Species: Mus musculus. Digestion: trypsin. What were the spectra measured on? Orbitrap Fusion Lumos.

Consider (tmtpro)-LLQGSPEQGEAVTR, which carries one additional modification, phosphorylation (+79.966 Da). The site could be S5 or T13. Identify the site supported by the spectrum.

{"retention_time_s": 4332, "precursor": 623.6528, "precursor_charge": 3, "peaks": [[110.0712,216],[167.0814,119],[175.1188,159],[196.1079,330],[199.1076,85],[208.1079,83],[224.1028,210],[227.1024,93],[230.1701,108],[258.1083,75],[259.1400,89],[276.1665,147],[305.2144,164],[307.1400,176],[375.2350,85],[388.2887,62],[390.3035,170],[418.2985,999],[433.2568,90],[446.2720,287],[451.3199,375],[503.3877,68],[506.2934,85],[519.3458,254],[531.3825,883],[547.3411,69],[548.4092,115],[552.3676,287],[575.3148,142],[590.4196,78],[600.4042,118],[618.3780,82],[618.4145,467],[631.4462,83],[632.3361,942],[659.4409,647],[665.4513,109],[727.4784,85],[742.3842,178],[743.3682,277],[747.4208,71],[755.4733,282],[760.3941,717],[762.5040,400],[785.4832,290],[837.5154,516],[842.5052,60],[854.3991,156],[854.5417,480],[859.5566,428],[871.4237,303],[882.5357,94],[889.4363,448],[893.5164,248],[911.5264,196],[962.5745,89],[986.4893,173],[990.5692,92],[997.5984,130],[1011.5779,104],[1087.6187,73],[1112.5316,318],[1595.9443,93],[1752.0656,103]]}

The answer is S5, corresponding to (tmtpro)-LLQGS(ph)PEQGEAVTR. Judged by y6 at 632.3361, y7 at 760.3941 and y8 at 889.4363, the fit is to S5 and not to T13.

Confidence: 99%
Peak assignments: b1 418.30 | y6 632.34 | b2 531.38 | y7 760.39 | b3 659.44 | y8 889.44 | y11-H3PO4 1112.53 | y8-H2O 871.42 | b5-H3PO4 785.48 | y4 446.27 | y7-NH3 743.37 | y7-H2O 742.38 | y9 986.49 | a1 390.30 | whole tag 305.21 | y1 175.12 | y2 276.17 | y5 575.31 | b7-H3PO4 1011.58 | b6-H3PO4 882.54 | int(PE) 227.10 | y2-NH3 259.14 | int(PE-CO) 199.11 | y3 375.24 | a3 631.45 | int(EQ) 258.11 | a2 503.39